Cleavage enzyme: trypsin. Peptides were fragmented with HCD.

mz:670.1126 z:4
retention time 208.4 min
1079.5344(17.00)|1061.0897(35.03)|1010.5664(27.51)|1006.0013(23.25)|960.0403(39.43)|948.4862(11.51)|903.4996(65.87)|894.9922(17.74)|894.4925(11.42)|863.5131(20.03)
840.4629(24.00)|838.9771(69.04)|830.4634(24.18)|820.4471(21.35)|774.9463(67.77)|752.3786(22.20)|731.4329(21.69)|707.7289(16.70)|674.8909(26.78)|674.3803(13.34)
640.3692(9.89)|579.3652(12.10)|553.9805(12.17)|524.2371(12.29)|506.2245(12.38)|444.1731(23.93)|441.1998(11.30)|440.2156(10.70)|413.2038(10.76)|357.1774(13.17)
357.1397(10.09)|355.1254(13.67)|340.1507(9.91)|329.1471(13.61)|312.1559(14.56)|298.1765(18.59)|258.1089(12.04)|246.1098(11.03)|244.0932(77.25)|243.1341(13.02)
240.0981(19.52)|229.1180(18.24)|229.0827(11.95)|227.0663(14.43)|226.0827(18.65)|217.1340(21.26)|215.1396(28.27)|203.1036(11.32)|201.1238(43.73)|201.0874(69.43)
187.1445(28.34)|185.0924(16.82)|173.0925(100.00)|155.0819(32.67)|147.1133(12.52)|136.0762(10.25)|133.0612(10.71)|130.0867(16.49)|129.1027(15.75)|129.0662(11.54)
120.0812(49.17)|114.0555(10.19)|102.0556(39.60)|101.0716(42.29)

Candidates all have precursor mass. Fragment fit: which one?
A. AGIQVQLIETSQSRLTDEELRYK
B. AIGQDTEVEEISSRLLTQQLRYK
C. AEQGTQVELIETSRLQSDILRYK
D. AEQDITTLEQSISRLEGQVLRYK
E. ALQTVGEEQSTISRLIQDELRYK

Result: D, AEQDITTLEQSISRLEGQVLRYK.

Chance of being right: 0.99
Fragment annotation: immonium Q = 101.07; immonium E = 102.06; y1-H2O = 129.10; y1-NH3 = 130.09; immonium Y = 136.08; y1 = 147.11; a2 = 173.09; int TT-H2O = 185.09; int IT-CO = 187.14; b2 = 201.09; int SI = 201.12; int TT = 203.10; int IT = 215.14; int DI = 229.12; int EQ-H2O = 240.10; int LE = 243.13; int QD = 244.09; int EQ = 258.11; b3 = 329.15; int QDI = 357.18; b4 = 444.17; y4 = 579.37; y16^3+ = 640.37; y11^2+ = 674.89; y18^3+ = 707.73; y12^2+ = 731.43; y13^2+ = 774.95; y14-NH3^2+ = 830.46; y14^2+ = 838.98; y7 = 863.51; y15-H2O^2+ = 894.49; y15-NH3^2+ = 894.99; y15^2+ = 903.50; y16^2+ = 960.04; y17^2+ = 1010.57; y18^2+ = 1061.09